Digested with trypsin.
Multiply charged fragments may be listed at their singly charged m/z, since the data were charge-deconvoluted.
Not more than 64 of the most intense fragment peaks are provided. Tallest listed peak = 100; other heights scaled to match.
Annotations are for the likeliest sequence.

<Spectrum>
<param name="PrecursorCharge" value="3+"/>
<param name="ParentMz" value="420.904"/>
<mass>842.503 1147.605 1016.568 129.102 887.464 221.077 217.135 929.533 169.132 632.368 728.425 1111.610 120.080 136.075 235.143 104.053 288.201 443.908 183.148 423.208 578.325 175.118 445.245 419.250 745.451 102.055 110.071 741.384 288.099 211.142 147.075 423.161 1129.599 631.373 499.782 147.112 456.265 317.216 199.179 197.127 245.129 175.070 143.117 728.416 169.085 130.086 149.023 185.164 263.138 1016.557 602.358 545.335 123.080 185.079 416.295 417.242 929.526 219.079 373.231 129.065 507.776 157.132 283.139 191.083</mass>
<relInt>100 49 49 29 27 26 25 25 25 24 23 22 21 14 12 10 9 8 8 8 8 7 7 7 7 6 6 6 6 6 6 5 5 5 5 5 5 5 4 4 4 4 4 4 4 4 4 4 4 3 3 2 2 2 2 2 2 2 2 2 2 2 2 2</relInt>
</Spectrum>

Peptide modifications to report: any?
Negative.

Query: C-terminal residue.
Arginine (R).

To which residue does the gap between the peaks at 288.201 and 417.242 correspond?
The residue matching the gap of 129.041 is glutamate (E), residue mass 129.043.

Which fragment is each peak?
175.118 y1 | 288.201 y2 | 417.242 y3 | 545.335 y4 | 632.368 y5 | 745.451 y6 | 373.231 y6^2 | 842.503 y7 | 929.533 y8 | 1016.568 y9 | 1147.605 y10 | 245.129 b2 | 728.425 y6-NH3 | 456.265 y8-H2O^2 | 499.782 y9-H2O^2 | 1129.599 y10-H2O | 217.135 a2 | 147.075 int. SS-CO | 175.070 int. SS | 183.148 int. PL-CO | 191.083 int. MS-CO | 211.142 int. PL | 219.079 int. MS | 102.055 E immonium | 104.053 M immonium

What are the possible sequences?
IMSSPLSKELR, probability 99%

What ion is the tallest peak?
The ion y7 gives the peak at m/z 842.503; it corresponds to the last 7 residues (PLSKELR), charge 1+.

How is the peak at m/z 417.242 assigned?
m/z 417.242 represents y3, namely the last 3 residues (ELR), charge 1+.

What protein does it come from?
Ribosomal protein uL24-like (RPL26L1, Q9UNX3, Homo sapiens), residues 29 to 39 (not unique: other genes encoding it, 2).